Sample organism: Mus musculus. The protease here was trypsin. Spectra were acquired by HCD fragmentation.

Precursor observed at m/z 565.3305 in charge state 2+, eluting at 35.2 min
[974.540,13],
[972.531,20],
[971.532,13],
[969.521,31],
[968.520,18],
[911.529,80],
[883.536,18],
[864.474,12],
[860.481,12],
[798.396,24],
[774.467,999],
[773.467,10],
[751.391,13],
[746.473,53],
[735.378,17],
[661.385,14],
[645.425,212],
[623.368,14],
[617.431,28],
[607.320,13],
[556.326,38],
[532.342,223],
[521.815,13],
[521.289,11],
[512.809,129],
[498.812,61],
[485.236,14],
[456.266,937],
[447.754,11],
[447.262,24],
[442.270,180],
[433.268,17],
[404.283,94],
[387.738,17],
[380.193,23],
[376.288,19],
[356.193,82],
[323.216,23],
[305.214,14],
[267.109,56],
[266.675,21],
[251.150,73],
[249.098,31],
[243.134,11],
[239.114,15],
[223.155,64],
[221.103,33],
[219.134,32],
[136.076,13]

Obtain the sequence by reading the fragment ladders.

The 2+ precursor ion, m/z 565.3305, has neutral mass 1128.646 Da.

y fragments, read from the C-terminus, starting with one water and one proton (19.018):
y2 219.134: +200.116 = maybe L/I + S, or T + V; order not shown
y3 356.193: +137.059 = H
y4 485.236: +129.043 = E
How far from the last y ion to MH+? 644.42 = a gap, not read here

Reading the b ions from the N-terminus, with a proton (1.007) as the start:
b1 404.283: +403.276 = V with the terminal +304.21
b2 532.342: +128.059 = Q
b3 645.425: +113.083 = L/I
b4 774.467: +129.042 = E
b5 911.529: +137.062 = H
Delta mass, final b ion to full peptide (MH+ minus water): 200.11 = maybe L/I + S, or T + V; order not shown

Reading, N- to C-terminus: (+304.21)-VQLEH{200.116} (unresolved stretches are given as masses). Read L as L or I.

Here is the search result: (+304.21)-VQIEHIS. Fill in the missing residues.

Gap 200.116 -> IS (200.116)
The whole peptide comes to 1128.646 Da, against 1128.646 measured.

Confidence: almost certain, 99%
Marked peaks:
  219.134 y2 +IS
  356.193 y3 +H
  485.236 y4 +E
  404.283 b1 +(+304.21)-V
  532.342 b2 +Q
  645.425 b3 +I
  774.467 b4 +E
  911.529 b5 +H
  456.266 b5++
  512.809 b6++ +I
  447.262 b5-H2O++
  447.754 b5-NH3++
  376.288 a1
  617.431 a3
  746.473 a4
  883.536 a5
  556.326 p-H2O++
  223.155 internal-HI-CO
  239.114 internal-EH-CO
  243.134 internal-IE
  249.098 internal-EH-H2O
  251.150 internal-HI
  267.109 internal-EH
  380.193 internal-IEH
  305.214 tag ion